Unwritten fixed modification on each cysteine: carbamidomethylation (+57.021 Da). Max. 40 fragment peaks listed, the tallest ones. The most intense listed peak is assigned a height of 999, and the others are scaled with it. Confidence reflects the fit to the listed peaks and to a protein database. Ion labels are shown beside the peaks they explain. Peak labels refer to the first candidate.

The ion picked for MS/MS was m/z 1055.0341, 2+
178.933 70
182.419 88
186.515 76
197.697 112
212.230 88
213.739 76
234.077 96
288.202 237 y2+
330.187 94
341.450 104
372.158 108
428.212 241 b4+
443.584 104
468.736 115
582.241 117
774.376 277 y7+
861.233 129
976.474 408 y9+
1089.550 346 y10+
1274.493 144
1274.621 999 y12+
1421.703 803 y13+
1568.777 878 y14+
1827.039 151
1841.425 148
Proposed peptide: VAEQLFFGQITTGAQDDLR
Confidence: good, 90%
Next best: nothing close
Molecular formula: C93H145N25O31; Theoretical neutral mass: 2108.0538 Da; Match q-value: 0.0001; Species: Mus musculus; Measured neutral mass: 2108.054 Da

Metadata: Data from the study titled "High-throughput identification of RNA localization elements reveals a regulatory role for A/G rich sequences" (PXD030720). Sample species: Mus musculus. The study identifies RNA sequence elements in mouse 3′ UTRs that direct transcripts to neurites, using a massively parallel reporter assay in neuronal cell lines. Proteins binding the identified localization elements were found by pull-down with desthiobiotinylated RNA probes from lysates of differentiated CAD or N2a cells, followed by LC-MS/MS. Conditions of this sample: material: RNA pull-down eluate from differentiated neuronal cell lysate; extract: desthiobiotinylated RNA affinity purification. Protein cleavage by trypsin. What were the spectra measured on? Q Exactive HF. Where isotope peaks gave a fragment's charge, it was converted to its singly charged m/z.